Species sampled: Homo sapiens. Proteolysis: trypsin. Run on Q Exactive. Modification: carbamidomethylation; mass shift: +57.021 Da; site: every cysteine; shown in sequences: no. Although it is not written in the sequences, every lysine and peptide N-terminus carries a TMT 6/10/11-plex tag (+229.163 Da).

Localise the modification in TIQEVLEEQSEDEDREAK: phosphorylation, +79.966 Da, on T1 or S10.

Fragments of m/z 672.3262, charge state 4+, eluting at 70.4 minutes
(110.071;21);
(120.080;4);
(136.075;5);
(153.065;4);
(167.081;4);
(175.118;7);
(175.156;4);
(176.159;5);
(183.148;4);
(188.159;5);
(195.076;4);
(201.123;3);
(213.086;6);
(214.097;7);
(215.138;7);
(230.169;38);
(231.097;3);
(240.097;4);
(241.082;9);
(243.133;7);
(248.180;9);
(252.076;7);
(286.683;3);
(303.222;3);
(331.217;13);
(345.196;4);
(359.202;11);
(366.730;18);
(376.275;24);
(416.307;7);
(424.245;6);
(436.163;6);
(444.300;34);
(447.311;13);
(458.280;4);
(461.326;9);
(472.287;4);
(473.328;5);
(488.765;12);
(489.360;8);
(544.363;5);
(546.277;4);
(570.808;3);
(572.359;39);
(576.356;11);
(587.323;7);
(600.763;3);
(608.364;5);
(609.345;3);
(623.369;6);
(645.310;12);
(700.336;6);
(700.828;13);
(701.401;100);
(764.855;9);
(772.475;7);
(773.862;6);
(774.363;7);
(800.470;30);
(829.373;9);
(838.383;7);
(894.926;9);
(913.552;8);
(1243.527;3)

Judged by b2 at 444.300, b3 at 572.359 and b4 at 701.401, the fit is to S10 and not to T1. The peptide is TIQEVLEEQS(ph)EDEDREAK; the site is S10.

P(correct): 99%
Peak labels: 215.138 [internal LE-CO] | 230.169 [intact tag] | 243.133 [internal LE] | 303.222 [a1] | 331.217 [b1] | 366.730 [y4 2+] | 376.275 [y1] | 416.307 [a2] | 424.245 [y5 2+] | 444.300 [b2] | 447.311 [y2] | 488.765 [y6 2+] | 544.363 [a3] | 546.277 [y7 2+] | 572.359 [b3] | 576.356 [y3] | 645.310 [y9-H3PO4 2+] | 701.401 [b4] | 772.475 [a5] | 773.862 [y11-H3PO4 2+] | 774.363 [y11-H3PO4 2+ 13C] | 800.470 [b5] | 838.383 [y12-H3PO4 2+] | 894.926 [y13-H3PO4 2+] | 913.552 [b6]